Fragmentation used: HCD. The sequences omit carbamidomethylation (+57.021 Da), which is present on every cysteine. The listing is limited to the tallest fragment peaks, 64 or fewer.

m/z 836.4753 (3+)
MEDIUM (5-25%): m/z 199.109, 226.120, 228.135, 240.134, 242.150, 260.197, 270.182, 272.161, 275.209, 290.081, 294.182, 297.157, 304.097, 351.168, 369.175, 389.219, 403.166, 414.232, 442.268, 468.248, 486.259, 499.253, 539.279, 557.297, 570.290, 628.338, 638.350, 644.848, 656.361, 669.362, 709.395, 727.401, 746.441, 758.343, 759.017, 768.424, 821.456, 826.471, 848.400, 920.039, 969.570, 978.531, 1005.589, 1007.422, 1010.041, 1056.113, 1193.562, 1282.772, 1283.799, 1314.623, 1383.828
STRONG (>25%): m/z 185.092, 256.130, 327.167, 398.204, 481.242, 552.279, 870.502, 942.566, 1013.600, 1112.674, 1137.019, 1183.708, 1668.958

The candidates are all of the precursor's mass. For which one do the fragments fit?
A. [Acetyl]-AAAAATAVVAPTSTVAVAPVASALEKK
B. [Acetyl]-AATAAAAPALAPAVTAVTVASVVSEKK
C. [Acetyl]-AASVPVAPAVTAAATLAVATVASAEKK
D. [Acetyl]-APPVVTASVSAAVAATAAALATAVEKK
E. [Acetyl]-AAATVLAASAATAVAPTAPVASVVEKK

[Acetyl]-AAAAATAVVAPTSTVAVAPVASALEKK, option A.

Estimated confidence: very high
Peaks accounted for: 327.167 -> b4, 256.130 -> b3, 552.279 -> b7-H2O, 942.566 -> y9, 481.242 -> b6-H2O, 1013.600 -> y10, 1183.708 -> y12, 398.204 -> b5, 185.092 -> b2, 1112.674 -> y11, 870.502 -> y18^2, 1668.958 -> y17, 669.362 -> b8, 1282.772 -> y13, 499.253 -> b6, 570.290 -> b7, 920.039 -> y19^2, 969.570 -> y20^2, 557.297 -> internal-PTSTVA, 1383.828 -> y14, 826.471 -> y17-NH3^2, 270.182 -> internal-AVV, 746.441 -> y7, 768.424 -> b9, 442.268 -> internal-ALEK, 242.150 -> internal-AVA, 272.161 -> internal-TAV, 228.135 -> a3, 199.109 -> internal-PT, 821.456 -> b10-H2O, 275.209 -> y2, 486.259 -> internal-PTSTV